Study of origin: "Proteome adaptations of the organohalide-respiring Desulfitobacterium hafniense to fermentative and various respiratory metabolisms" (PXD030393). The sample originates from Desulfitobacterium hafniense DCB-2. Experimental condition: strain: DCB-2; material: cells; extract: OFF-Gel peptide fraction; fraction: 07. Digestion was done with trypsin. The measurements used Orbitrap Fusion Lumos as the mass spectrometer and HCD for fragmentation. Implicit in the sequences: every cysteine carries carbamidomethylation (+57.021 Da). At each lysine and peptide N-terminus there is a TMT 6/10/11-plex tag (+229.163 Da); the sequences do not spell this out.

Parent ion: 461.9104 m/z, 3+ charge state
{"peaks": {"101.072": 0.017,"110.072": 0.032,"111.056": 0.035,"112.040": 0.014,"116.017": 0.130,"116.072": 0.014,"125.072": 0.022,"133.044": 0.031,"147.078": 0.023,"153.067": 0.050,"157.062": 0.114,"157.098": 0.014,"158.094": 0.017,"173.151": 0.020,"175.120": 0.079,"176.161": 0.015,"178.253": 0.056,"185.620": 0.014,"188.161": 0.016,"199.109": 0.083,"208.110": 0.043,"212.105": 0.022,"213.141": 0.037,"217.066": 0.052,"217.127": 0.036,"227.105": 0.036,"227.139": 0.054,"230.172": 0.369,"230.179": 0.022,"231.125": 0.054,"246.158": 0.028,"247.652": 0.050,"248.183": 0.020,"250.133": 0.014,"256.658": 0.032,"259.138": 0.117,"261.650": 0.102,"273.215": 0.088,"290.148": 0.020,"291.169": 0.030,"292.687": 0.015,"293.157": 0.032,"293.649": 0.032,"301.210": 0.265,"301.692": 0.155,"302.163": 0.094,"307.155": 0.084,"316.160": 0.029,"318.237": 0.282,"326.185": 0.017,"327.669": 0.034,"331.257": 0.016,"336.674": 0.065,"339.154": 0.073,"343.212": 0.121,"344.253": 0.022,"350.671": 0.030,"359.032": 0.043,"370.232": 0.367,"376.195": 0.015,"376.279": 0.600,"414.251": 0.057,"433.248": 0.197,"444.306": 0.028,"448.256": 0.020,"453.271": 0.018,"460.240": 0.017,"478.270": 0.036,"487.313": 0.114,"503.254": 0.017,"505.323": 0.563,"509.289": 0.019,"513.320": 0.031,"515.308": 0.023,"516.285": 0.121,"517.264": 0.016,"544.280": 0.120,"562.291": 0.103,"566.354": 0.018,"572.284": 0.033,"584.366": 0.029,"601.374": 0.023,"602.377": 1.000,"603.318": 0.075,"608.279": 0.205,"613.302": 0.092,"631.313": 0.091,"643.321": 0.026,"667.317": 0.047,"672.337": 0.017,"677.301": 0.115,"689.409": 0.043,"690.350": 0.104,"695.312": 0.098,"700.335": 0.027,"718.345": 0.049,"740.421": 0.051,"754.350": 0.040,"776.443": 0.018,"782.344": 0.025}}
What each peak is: y1 +K at 376.279 | y2 +E at 505.323 | y3 +P at 602.377 | y3²⁺ at 301.692 | y4 +S at 689.409 | y5 +S at 776.443 | b1 +A at 301.210 | b3 +CM[Oxidation] at 608.279 | b4 +S at 695.312 | b5 +S at 782.344 | y2-H2O at 487.313 | y3-H2O at 584.366 | y3-H2O²⁺ at 292.687 | b3-CH4SO at 544.280 | b4-CH4SO at 631.313 | b4-H2O at 677.301 | b5-CH4SO at 718.345 | a1 at 273.215 | a2 at 433.248 | a4 at 667.317 | a5 at 754.350 | internal-PE-CO at 199.109 | internal-PE at 227.105 | imm. C(cam) at 133.044 | intact tag at 230.172
Peptide call: ACM[Oxidation]SSPEK
Confidence: 99%
Modifications: oxidation on M3
Elemental formula: C51[13C]8H100N12[15N]2O19S2
Precursor error: +11.1 ppm
Bond coverage: 6 of 7
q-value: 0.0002
Protein match: Radical SAM domain protein (Dhaf_4182, B8FTU8)
Position in protein: 294-301
Residues whose order the peaks leave open: C2-M3